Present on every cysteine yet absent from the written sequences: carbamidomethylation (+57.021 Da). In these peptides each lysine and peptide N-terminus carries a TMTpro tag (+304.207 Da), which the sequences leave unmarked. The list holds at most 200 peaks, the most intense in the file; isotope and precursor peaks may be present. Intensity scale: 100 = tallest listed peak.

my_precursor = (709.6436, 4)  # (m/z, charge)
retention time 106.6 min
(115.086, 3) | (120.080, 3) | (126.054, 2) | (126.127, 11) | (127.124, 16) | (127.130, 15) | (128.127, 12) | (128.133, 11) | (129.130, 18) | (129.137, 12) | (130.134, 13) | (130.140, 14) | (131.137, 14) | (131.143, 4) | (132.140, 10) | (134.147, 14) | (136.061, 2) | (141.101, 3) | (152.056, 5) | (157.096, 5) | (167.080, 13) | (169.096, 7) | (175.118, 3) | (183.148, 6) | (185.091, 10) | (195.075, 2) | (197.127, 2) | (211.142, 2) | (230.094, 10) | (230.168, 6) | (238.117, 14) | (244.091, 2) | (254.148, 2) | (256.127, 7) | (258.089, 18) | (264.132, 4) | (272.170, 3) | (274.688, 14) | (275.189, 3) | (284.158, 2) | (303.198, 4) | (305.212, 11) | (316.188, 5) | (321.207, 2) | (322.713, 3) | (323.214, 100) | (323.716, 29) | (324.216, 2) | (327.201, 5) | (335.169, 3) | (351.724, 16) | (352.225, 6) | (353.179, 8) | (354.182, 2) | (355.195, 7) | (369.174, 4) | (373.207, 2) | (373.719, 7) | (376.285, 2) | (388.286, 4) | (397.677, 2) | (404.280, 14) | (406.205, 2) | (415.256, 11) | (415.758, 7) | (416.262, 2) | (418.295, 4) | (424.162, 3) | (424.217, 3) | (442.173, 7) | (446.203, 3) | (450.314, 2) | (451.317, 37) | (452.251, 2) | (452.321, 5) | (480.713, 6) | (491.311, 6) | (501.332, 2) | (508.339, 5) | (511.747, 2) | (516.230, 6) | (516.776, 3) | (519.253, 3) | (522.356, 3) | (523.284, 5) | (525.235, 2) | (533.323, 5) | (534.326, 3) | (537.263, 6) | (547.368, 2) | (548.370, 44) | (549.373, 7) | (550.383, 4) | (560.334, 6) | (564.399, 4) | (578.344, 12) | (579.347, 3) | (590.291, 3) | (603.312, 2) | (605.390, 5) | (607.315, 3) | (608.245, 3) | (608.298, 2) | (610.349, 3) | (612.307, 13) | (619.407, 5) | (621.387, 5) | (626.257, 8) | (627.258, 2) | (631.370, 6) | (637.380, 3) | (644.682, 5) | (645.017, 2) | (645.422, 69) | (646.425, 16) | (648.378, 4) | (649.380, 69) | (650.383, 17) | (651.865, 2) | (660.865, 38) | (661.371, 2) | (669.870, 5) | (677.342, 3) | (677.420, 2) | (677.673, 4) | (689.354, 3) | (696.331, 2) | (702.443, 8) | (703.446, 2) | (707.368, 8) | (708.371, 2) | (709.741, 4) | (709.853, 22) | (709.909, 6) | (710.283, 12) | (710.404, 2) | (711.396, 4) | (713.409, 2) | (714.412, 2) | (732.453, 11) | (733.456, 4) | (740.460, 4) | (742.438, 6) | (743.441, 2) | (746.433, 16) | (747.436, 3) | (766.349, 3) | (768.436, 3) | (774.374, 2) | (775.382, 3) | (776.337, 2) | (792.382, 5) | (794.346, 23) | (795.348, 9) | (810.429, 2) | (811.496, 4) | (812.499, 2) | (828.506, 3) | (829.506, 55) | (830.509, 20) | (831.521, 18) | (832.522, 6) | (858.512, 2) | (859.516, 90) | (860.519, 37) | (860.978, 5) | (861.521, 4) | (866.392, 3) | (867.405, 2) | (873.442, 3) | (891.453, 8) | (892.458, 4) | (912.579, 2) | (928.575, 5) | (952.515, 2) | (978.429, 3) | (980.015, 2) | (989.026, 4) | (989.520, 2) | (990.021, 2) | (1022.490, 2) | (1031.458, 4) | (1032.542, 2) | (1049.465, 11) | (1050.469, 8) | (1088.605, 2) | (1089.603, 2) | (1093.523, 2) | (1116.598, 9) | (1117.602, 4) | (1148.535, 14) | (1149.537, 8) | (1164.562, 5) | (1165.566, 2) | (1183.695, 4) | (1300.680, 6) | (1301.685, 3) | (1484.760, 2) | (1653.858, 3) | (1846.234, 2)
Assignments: 126.127 [reporter ion], 127.124 [reporter ion], 127.130 [reporter ion], 128.127 [reporter ion], 128.133 [reporter ion], 129.130 [reporter ion], 129.137 [reporter ion], 130.134 [reporter ion], 130.140 [reporter ion], 131.137 [reporter ion], 131.143 [reporter ion], 132.140 [reporter ion], 134.147 [reporter ion], 141.101 [internal AP-CO], 157.096 [internal PS-CO], 167.080 [internal PS-H2O], 169.096 [internal AP], 183.148 [internal PI-CO], 185.091 [internal PS], 197.127 [internal VP], 211.142 [internal PI], 230.094 [internal PC-CO], 238.117 [internal SAP-H2O], 256.127 [internal SAP], 258.089 [internal PC], 274.688 [y2++], 275.189 [y2++ M+1], 284.158 [internal VPS], 305.212 [cleaved tag], 323.214 [y3++], 323.716 [y3++ M+1], 324.216 [y3++ M+2], 353.179 [internal PSPA], 354.182 [internal PSPA M+1], 355.195 [internal PSAV], 369.174 [internal PSPS], 376.285 [a1], 404.280 [b1], 415.256 [y5++], 415.758 [y5++ M+1], 416.262 [y5++ M+2], 424.217 [internal PAPSA], 442.173 [internal PCPS], 451.317 [y1], 452.251 [internal PSAVP], 452.321 [y1 M+1], 491.311 [b2], 523.284 [internal PAPSAV], 537.263 [internal PSPSPA], 548.370 [y2], 549.373 [y2 M+1], 560.334 [b3-H2O], 578.344 [b3], 579.347 [b3 M+1], 621.387 [a4], 626.257 [internal PCPSPS], 627.258 [internal PCPSPS M+1], 631.370 [b4-H2O], 645.422 [y3], 646.425 [y3 M+1], 649.380 [b4], 650.383 [b4 M+1], 711.396 [y12-NH3++], 732.453 [y4], 733.456 [y4 M+1], 746.433 [b5], 747.436 [b5 M+1], 768.436 [y13++], 811.496 [y5-H2O], 812.499 [y5-H2O M+1], 829.506 [y5], 830.509 [y5 M+1], 831.521 [a6], 832.522 [a6 M+1], 859.516 [b6], 860.519 [b6 M+1], 861.521 [b6 M+2], 928.575 [y6], 980.015 [y17-H2O++], 989.026 [y17++], 989.520 [y17++ M+1], 990.021 [y17++ M+2], 1088.605 [a8], 1089.603 [a8 M+1], 1116.598 [b8], 1117.602 [b8 M+1], 1183.695 [y9], 1300.680 [b10], 1301.685 [b10 M+1], 1484.760 [b12]
Best candidate: VSSAPIPCPSPSPAPSAVPSPPK
Confidence: 99%
Modifications: only the fixed ones | Formula: C115[13C]14H209N27[15N]4O37S | Calculated mass: 2834.5497 Da | Stretches of unproven order: P7-C8, P9-S10, P11-S12, P13-A14, P15-A17

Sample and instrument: Sample details: fraction: 1. Digestion: trypsin. Fragmentation mode: HCD.